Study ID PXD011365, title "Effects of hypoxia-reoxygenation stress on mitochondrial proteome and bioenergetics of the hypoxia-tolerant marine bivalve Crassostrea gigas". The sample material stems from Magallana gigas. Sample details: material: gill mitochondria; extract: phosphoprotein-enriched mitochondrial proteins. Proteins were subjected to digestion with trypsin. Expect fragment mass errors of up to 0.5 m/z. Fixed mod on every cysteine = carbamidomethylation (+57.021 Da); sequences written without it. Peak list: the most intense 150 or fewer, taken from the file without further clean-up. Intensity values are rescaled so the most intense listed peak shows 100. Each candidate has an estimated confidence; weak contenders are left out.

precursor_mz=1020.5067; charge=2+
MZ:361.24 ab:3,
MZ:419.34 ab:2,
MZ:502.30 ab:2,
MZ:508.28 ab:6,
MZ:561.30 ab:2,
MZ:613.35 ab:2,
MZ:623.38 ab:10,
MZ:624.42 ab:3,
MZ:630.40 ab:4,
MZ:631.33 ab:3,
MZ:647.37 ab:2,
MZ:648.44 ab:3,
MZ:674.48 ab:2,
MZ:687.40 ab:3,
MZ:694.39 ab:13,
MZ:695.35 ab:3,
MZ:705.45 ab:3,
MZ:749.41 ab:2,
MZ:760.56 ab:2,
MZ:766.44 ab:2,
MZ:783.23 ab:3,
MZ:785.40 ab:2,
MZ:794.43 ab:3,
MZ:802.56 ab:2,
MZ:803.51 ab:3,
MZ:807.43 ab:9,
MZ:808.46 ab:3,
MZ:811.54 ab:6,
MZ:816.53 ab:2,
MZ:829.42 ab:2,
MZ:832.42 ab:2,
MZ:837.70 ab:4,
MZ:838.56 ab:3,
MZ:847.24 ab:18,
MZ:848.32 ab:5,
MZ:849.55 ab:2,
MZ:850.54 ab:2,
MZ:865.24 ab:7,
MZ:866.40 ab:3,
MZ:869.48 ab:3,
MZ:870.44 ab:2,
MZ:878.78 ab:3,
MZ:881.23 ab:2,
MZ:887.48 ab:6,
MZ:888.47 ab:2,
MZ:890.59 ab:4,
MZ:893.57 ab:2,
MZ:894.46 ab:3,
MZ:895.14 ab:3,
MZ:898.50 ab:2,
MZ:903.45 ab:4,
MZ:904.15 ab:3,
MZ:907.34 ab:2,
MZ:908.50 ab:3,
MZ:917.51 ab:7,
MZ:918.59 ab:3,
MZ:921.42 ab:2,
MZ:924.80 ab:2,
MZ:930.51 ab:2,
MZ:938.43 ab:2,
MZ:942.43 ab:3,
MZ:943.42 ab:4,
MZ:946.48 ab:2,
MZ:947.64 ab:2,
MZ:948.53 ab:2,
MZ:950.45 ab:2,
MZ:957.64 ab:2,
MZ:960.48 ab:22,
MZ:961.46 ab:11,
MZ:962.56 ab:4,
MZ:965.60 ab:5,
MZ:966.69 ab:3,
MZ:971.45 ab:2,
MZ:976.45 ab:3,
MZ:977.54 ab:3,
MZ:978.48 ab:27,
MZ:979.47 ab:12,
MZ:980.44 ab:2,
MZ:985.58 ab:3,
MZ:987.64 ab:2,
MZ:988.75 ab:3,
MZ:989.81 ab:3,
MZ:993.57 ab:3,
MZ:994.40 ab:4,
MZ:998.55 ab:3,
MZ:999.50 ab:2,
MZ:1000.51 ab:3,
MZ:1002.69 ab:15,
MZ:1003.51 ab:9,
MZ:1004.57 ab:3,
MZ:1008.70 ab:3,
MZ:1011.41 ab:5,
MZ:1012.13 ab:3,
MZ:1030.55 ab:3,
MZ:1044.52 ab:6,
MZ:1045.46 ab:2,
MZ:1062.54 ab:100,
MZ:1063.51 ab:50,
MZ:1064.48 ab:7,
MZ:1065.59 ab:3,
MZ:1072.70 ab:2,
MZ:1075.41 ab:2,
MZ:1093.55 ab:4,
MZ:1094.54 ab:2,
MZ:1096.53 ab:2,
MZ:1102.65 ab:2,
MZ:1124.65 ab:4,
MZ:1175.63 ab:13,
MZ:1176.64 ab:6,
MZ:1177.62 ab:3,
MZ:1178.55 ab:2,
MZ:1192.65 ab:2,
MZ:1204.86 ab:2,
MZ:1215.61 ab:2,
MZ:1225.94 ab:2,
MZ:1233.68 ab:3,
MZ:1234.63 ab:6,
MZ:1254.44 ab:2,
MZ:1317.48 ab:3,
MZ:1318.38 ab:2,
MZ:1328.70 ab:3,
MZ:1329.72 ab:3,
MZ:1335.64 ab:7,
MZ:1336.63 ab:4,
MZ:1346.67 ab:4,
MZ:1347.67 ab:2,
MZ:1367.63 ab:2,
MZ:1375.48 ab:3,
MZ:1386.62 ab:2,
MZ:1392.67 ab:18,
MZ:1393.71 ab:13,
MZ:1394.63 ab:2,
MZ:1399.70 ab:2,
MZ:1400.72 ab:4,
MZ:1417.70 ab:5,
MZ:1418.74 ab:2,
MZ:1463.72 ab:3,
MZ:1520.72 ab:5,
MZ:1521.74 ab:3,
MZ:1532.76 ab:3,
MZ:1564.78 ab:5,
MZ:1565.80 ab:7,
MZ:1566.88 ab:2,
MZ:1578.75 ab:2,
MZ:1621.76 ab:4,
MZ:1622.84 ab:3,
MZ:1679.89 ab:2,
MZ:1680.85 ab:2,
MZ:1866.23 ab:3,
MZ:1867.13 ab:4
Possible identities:
#1 SFIATQGCLPGTLADFWR (prob. 99%)
Formula: C93H138N24O26S; Mass error: +2.6 ppm; Intensity explained: 57%; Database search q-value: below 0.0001; Measured neutral mass: 2038.999 Da
Peak assignments:
- 361.24: y2 +WR
- 508.28: y3 +F
- 623.38: y4 +D
- 694.39: y5 +A
- 807.43: y6 +L
- 908.50: y7 +T
- 965.60: y8 +G
- 1062.54: y9 +P
- 1175.63: y10 +L
- 1335.64: y11 +C
- 1392.67: y12 +G
- 1520.72: y13 +Q
- 1621.76: y14 +T
- 648.44: b6
- 705.45: b7 +G
- 978.48: b9 +CL
- 1233.68: b12 +PGT
- 1346.67: b13 +L
- 1417.70: b14 +A
- 1532.76: b15 +D
- 1679.89: b16 +F
- 1044.52: y9-H2O
- 502.30: b5-H2O
- 630.40: b6-H2O
- 687.40: b7-H2O
- 960.48: b9-H2O
- 1215.61: b12-H2O
- 1328.70: b13-H2O
- 1399.70: b14-H2O
- 1400.72: b14-NH3
- 950.45: a9
- 847.24: y15²⁺ or b8-H2O
- 624.42: y4+i
- 695.35: y5+i
- 808.46: y6+i
- 966.69: y8+i
- 979.47: b9+i
- 1063.51: y9+i
- 1176.64: y10+i
- 1336.63: y11+i
- 1347.67: b13+i
- 1393.71: y12+i
- 1418.74: b14+i
- 1521.74: y13+i
- 1622.84: y14+i
- 1680.85: b16+i